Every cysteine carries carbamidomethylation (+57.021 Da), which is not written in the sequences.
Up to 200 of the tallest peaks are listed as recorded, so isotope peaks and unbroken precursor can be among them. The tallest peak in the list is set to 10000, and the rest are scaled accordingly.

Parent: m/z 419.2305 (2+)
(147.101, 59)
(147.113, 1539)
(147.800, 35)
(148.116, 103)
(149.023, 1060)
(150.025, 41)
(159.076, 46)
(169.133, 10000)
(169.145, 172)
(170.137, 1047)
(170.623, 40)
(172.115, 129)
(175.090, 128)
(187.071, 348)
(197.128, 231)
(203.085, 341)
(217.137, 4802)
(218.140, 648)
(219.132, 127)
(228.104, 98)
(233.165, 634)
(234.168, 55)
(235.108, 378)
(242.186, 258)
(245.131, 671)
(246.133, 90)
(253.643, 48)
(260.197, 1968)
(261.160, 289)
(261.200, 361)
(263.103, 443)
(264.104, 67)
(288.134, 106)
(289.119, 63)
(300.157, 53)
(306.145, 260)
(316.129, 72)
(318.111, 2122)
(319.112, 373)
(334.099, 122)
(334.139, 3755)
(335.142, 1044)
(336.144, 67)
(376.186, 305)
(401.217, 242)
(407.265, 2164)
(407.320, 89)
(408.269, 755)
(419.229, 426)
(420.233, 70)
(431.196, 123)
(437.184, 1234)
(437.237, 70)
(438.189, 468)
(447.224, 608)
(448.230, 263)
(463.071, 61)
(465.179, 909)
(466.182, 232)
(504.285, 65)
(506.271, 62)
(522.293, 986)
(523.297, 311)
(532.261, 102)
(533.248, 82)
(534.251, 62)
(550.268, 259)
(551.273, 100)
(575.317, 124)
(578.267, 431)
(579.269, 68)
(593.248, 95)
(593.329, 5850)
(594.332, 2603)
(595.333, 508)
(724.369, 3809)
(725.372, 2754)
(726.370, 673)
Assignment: LMADFLK
Confidence: 99%
Formula: C39H64N8O10S; Precursor mass error: -0.2 ppm; Intensity explained: 73%; Cleavages seen: 6 of 6; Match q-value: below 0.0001; Measured neutral mass: 836.446 Da
Labelled peaks: y1 at 147.113 | y2 at 260.197 | y3 at 407.265 | y4 at 522.293 | y5 at 593.329 | y6 at 724.369 | b2 at 245.131 | b4 at 431.196 | b5 at 578.267 | y2-18 at 242.186 | y4-18 at 504.285 | y5-18 at 575.317 | a2 at 217.137 | a5 at 550.268 | p^2 at 419.229 | internal-AD-28 at 159.076 | internal-MA-28 at 175.090 | internal-AD at 187.071 | internal-MA at 203.085 | internal-FL-28 at 233.165 | internal-DF-28 at 235.108 | internal-FL at 261.160 | internal-DF at 263.103 | internal-MAD at 318.111 | internal-ADF at 334.139 | internal-DFL at 376.186 | internal-ADFL at 447.224 | internal-MADF at 465.179 | y1 iso1 at 148.116 | a2 iso1 at 218.140 | internal-FL-28 iso1 at 234.168 | b2 iso1 at 246.133 | y2 iso1 at 261.200 | internal-DF iso1 at 264.104 | internal-MAD iso1 at 319.112 | internal-ADF iso1 at 335.142 | internal-ADF iso2 at 336.144 | y3 iso1 at 408.269 | internal-ADFL iso1 at 448.230 | internal-MADF iso1 at 466.182 | y4 iso1 at 523.297 | a5 iso1 at 551.273 | b5 iso1 at 579.269 | y5 iso1 at 594.332 | y5 iso2 at 595.333 | y6 iso1 at 725.372 | y6 iso2 at 726.370

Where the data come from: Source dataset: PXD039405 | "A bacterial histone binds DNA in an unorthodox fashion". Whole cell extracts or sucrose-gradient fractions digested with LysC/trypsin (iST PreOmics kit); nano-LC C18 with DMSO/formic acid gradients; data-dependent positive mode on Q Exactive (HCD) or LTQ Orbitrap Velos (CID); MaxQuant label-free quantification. Sample details: organism: Bdellovibrio bacteriovorus; material: cells; extract: whole cell extract; method: Q Exactive, HCD, 120 min gradient. The enzyme used for digestion was trypsin. Fragmented by HCD.